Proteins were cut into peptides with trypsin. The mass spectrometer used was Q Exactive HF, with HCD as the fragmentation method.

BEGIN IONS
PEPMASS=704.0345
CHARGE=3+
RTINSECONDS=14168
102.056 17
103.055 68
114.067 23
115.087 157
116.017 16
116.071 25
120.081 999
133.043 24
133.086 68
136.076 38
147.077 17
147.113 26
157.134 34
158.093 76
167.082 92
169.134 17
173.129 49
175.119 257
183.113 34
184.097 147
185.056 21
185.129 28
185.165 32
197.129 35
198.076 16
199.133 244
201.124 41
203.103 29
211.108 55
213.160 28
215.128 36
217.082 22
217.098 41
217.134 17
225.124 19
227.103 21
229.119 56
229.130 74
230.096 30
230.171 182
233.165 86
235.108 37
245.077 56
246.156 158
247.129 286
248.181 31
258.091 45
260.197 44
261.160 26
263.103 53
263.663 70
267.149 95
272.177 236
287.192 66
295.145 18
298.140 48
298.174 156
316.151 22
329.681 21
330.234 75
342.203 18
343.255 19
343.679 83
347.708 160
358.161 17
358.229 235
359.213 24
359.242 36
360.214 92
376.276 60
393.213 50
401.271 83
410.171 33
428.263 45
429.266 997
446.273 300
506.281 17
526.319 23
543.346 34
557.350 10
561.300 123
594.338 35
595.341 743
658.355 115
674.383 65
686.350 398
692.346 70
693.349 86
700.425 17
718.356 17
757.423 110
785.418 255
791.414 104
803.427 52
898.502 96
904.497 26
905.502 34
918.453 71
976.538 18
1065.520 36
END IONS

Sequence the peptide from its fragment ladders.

Neutral precursor mass: 2109.082 Da, from m/z 704.0345 at charge 3+.

Stepping through the y ions from the C-terminus, beginning from water plus a proton (19.018):
y1 175.119: +156.101 = R
y2 246.156: +71.037 = A
y3 359.242: +113.086 = L/I
y4 446.273: +87.031 = S
y5 561.300: +115.027 = D
y6 674.383: +113.083 = L/I
y7 803.427: +129.044 = E
y8 918.453: +115.026 = D
y9 1065.520: +147.067 = F
Gap between the last y ion and the whole peptide (MH+): 1044.57 = a gap of unknown composition

With a proton (1.007) as the starting point, the b ladder from the N-terminus reads:
b1 287.192: +286.185 = G with the terminal +229.16
b2 358.229: +71.037 = A
b3 429.266: +71.037 = A
b4 526.319: +97.053 = P
b5 686.350: +160.031 = C(+57.02)
b6 785.418: +99.068 = V
b7 898.502: +113.084 = L/I

Joining the ladders at b 898.502 and y 1065.520: 147.07 = F

The matched sequence, [TMT6plex]-GAAPC[Carbamidomethyl]VLFFDELDSIAR, has a theoretical mass of 2109.077 Da. These steps cannot tell L from I.

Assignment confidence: 0.99
Annotation: y1 175.12, y2 246.16, y3 359.24, y4 446.27, y5 561.30, y6 674.38, y7 803.43, y8 918.45, y9 1065.52, b1 287.19, b2 358.23, b3 429.27, b4 526.32, b5 686.35, b6 785.42, b7 898.50, y1-NH3 158.09, y2-NH3 229.13, y4-H2O 428.26, y4-NH3++ 215.13, y7-H2O++ 393.21, a2 330.23, a3 401.27, a5 658.36, a6 757.42, IA-CO internal 157.13, SI-CO internal 173.13, SI-H2O internal 183.11, IA internal 185.13, VL-CO internal 185.17, SI internal 201.12, VL internal 213.16, DE-CO internal 217.08, LD internal 229.12, PC[Carbamidomethyl]-CO internal 230.10, LF-CO internal 233.17, FD-CO internal 235.11, DE internal 245.08, PC[Carbamidomethyl] internal 258.09, LF internal 261.16, FD internal 263.10, FF-CO internal 267.15, FF internal 295.15, LDS-H2O internal 298.14, LDS internal 316.15, DEL internal 358.16, FFD internal 410.17, immonium E 102.06, immonium F 120.08, immonium C(cam) 133.04, cleaved tag 230.17